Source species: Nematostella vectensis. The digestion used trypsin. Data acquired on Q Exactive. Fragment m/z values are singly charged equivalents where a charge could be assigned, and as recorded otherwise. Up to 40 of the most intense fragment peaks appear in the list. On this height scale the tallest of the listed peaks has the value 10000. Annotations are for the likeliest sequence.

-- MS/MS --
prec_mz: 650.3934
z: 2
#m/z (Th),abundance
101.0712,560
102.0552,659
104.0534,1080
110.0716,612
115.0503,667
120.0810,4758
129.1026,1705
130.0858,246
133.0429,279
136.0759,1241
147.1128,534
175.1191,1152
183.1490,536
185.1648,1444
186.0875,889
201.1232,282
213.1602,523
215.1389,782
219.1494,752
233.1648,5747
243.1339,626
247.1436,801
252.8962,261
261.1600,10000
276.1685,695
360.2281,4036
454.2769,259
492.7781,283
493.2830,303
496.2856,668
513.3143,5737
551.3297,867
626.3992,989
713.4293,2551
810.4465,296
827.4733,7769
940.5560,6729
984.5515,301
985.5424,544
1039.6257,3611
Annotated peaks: 101.0712 Q immonium; 120.0810 F immonium; 175.1191 y1+; 185.1648 VI-CO internal; 201.1232 SL internal; 213.1602 VI internal; 219.1494 FV-CO internal; 233.1648 a2+; 247.1436 FV internal; 261.1600 b2+; 360.2281 b3+; 496.2856 y4-NH3+; 513.3143 y4+; 626.3992 y5+; 713.4293 y6+; 810.4465 y7-NH3+; 827.4733 y7+; 940.5560 y8+; 1039.6257 y9+
Potential peptides: {"LFVINSLPQLR": "99%"}
Modifications: none; Calculated monoisotopic mass: 1298.7711 Da; Mass error: +0.9 ppm; Matched intensity: 81%; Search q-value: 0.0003; Organism: Nematostella vectensis; Measured neutral mass: 1298.772 Da